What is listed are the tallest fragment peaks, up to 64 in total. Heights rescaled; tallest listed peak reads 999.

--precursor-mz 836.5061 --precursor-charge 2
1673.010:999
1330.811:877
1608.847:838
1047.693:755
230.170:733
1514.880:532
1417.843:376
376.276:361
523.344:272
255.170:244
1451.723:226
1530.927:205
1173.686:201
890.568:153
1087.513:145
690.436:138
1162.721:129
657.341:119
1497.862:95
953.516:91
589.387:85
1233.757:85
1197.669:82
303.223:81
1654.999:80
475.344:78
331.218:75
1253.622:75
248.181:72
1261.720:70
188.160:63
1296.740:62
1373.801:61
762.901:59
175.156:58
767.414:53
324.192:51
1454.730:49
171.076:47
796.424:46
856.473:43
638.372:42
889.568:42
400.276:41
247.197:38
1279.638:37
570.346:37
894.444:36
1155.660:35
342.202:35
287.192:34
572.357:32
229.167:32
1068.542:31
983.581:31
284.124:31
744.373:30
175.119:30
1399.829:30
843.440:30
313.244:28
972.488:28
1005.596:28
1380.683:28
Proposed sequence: (ac)-VLSPADK(tmt)TNVK(tmt)
Confidence: 0.99
Modifications: acetylation on the N-terminus, a TMT 6/10/11-plex tag on K7 and a TMT 6/10/11-plex tag on K11
Formula: C69[13C]8H132N16[15N]2O22
Mass error: +0.2 ppm
Intensity explained: 46%
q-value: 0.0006
Protein match: Hemoglobin subunit alpha (HBA1, P69905)
Precursor neutral mass: 1670.998 Da
Stretches of unproven order: none
Assigned peaks: intact tag = 230.170 | b2 = 255.170 | PAD internal = 284.124 | b3-18 = 324.192 | b3 = 342.202 | y1 = 376.276 | y2 = 475.344 | y3-17 = 572.357 | y3 = 589.387 | y4 = 690.436 | PADK(tmt)TN internal = 856.473 | y5 = 1047.693 | y6 = 1162.721 | b9 = 1197.669 | y7 = 1233.757 | b10 = 1296.740 | y8 = 1330.811 | y9-18 = 1399.829 | y9 = 1417.843 | y10 = 1530.927

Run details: The sample was obtained from Homo sapiens. The digestion used trypsin. The data come from Q Exactive HF-X. Fragment m/z values are singly charged equivalents where a charge could be assigned, and as recorded otherwise.